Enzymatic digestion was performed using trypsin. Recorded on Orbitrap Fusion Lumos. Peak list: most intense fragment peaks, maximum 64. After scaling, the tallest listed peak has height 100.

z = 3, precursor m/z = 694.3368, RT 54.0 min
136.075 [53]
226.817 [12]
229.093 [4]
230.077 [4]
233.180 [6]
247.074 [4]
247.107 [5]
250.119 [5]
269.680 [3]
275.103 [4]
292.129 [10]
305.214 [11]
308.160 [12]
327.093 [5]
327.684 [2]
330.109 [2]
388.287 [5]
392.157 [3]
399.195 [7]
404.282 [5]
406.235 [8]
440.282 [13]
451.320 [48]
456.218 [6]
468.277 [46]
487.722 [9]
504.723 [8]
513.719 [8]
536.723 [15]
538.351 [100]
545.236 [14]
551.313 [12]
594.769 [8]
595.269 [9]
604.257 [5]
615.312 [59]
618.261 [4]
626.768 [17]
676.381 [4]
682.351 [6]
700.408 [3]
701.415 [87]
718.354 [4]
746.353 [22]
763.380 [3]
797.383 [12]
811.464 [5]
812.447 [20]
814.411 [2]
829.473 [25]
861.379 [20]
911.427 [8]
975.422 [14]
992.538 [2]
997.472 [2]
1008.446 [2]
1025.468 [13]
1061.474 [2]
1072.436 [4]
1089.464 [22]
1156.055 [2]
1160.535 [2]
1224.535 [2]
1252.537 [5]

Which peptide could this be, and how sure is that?
[+304.2071]-YM[+15.9949]MDNNYQYSK[+304.2071] (prob. 99%)

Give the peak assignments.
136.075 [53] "imm. Y"
226.817 [12] "?"
229.093 [4] "int. NN"
230.077 [4] "int. DN"
233.180 [6] "?"
247.074 [4] "int. MD"
247.107 [5] "?"
250.119 [5] "?"
269.680 [3] "y2^2"
275.103 [4] "?"
292.129 [10] "int. YQ"
305.214 [11] "cleaved tag"
308.160 [12] "?"
327.093 [5] "?"
327.684 [2] "?"
330.109 [2] "?"
388.287 [5] "?"
392.157 [3] "int. NNY"
399.195 [7] "?"
404.282 [5] "?"
406.235 [8] "y4-H2O^2"
440.282 [13] "a1"
451.320 [48] "y1"
456.218 [6] "?"
468.277 [46] "b1"
487.722 [9] "?"
504.723 [8] "?"
513.719 [8] "?"
536.723 [15] "?"
538.351 [100] "y2"
545.236 [14] "?"
551.313 [12] "b2-CH4SO"
594.769 [8] "?"
595.269 [9] "?"
604.257 [5] "?"
615.312 [59] "b2"
618.261 [4] "?"
626.768 [17] "?"
676.381 [4] "?"
682.351 [6] "b3-CH4SO"
700.408 [3] "?"
701.415 [87] "y3"
718.354 [4] "a3"
746.353 [22] "b3"
763.380 [3] "?"
797.383 [12] "b4-CH4SO"
811.464 [5] "y4-H2O"
812.447 [20] "y4-NH3"
814.411 [2] "?"
829.473 [25] "y4"
861.379 [20] "b4"
911.427 [8] "b5-CH4SO"
975.422 [14] "b5"
992.538 [2] "y5"
997.472 [2] "?"
1008.446 [2] "?"
1025.468 [13] "b6-CH4SO"
1061.474 [2] "a6"
1072.436 [4] "b6-NH3"
1089.464 [22] "b6"
1156.055 [2] "?"
1160.535 [2] "?"
1224.535 [2] "a7"
1252.537 [5] "b7"

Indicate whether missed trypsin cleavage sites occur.
Missed cleavages: none.

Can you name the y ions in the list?
y1, y2, y3, y4 and y5.

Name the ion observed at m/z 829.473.
What appears at m/z 829.473 is y4, namely the last 4 residues (QYSK), charge 1+.

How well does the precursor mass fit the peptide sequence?
The theoretical value, m/z 694.3370, yields a relative error of -0.3 ppm.